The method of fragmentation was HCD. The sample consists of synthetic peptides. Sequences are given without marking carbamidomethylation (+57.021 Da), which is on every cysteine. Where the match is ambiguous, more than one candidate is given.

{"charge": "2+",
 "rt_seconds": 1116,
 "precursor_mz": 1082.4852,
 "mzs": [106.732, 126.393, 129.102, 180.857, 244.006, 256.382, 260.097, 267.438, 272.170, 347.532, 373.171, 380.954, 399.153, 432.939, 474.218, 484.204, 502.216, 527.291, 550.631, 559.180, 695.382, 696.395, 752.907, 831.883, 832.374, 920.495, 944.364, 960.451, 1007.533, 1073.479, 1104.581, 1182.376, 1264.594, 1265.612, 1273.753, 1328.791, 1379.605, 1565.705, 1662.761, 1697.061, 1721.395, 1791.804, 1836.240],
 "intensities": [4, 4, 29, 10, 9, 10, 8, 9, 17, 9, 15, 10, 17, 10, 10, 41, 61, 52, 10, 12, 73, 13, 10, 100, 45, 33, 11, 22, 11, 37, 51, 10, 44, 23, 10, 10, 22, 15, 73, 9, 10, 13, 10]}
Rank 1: EDKEPGEDCPSPQPAPASPR, probability 99%
Bonds covered: 11 of 19
Observed mass: 2162.956 Da
Labelled peaks:
272.170  y2
373.171  b3
399.153  int PGED
474.218  a4
484.204  b4-H2O
502.216  b4
527.291  y5
559.180  int PGEDC
695.382  y7
831.883  y16²⁺
920.495  y9
960.451  y18²⁺
1007.533  y10
1073.479  parent-H2O²⁺
1104.581  y11
1264.594  y12
1565.705  y15
1662.761  y16
1791.804  y17